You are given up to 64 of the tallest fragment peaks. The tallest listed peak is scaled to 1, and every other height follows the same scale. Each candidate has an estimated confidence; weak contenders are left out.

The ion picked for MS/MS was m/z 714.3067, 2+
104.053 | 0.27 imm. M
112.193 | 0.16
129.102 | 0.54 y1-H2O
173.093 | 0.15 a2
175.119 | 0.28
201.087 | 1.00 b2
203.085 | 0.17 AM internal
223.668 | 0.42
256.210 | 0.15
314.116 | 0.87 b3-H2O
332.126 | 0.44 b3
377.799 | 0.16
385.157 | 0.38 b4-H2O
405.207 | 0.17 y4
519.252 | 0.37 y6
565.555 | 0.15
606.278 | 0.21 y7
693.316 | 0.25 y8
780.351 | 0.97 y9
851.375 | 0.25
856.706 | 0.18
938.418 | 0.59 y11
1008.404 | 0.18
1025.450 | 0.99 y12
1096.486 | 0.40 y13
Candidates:
  EAMASSASSSGGSNGK, secure, 99%
Precursor mass error: -0.4 ppm; Cleavages seen: 9 of 15; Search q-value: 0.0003; Organism: Saccharomyces cerevisiae; Precursor neutral mass: 1426.599 Da

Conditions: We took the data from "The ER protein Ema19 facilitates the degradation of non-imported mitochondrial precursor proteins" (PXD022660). Organisms in this study: Chlamydomonas reinhardtii and Saccharomyces cerevisiae. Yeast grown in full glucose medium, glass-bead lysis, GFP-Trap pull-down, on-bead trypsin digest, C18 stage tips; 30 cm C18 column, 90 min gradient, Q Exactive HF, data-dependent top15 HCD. The sample: material: cell lysate; medium: full medium with 2% glucose; extract: GFP-Trap co-immunoprecipitation, on-bead tryptic digest. The proteins had been digested by trypsin. The instrument in this experiment was Q Exactive HF. The software merged each recognised isotope cluster into one peak at charge 1.